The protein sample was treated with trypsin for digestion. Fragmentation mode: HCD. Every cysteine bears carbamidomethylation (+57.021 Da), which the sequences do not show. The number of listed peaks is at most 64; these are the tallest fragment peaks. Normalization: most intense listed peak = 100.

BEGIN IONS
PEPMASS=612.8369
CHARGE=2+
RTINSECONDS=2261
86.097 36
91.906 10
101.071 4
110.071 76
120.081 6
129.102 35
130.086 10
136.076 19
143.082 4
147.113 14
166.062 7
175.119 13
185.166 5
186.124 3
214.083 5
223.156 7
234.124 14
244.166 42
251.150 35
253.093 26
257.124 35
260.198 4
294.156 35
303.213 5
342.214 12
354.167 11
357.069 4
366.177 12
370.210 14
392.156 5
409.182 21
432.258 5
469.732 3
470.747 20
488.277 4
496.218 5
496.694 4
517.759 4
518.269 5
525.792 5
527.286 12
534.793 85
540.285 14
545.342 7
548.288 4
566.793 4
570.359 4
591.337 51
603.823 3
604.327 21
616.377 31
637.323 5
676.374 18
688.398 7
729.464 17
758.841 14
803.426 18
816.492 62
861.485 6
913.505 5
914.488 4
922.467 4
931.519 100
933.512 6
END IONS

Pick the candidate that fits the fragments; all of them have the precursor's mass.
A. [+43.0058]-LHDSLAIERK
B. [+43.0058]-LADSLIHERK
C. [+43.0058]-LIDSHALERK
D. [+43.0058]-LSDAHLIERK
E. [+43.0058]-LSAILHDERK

Choose A, [+43.0058]-LHDSLAIERK. In terms of matched b and y ions, the counts are 13 for A, 5 for B, 7 for C, 6 for D and 5 for E.

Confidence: secure
Peak assignments: 931.519 is y8, 534.793 is y9++, 110.071 is H immonium, 816.492 is y7, 86.097 is L/I immonium, 129.102 is a1, 294.156 is b2, 616.377 is y5, 253.093 is internal HD, 604.327 is parent-NH3++, 409.182 is b3, 729.464 is y6, 147.113 is y1, 130.086 is y1-NH3, 545.342 is y4, 496.218 is b4, 913.505 is y8-H2O, 303.213 is y2, 525.792 is y9-H2O++, 432.258 is y3, 922.467 is b8, 914.488 is y8-NH3